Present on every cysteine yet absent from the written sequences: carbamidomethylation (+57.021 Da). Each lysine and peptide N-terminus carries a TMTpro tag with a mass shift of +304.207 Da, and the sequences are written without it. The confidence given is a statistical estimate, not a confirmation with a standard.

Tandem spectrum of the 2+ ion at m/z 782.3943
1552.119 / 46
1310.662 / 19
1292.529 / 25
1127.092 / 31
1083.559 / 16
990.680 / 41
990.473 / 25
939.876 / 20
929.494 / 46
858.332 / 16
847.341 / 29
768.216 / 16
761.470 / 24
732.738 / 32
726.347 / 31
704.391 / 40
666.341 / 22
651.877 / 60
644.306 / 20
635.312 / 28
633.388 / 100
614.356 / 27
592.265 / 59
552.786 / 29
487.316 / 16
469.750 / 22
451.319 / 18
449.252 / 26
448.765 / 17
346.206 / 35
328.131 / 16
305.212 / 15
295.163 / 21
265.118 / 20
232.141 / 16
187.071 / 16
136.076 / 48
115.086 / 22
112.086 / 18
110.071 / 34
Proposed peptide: SIQYTDAGEYI, 0.45
Precursor neutral mass: 1562.774 Da
Matched peaks:
b3+	633.388
imm Y	136.076
y2+	295.163
b7+	1083.559
b2-H2O+	487.316
intact tag	305.212

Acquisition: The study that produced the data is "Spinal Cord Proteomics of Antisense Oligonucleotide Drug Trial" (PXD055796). Taxon: Homo sapiens. Sample conditions: run type: fraction series; material: spinal cord tissue; extract: high-pH reversed-phase peptide fraction; fraction: 49. Enzyme: trypsin. Peptides were fragmented with HCD and the spectra were recorded on Orbitrap Astral.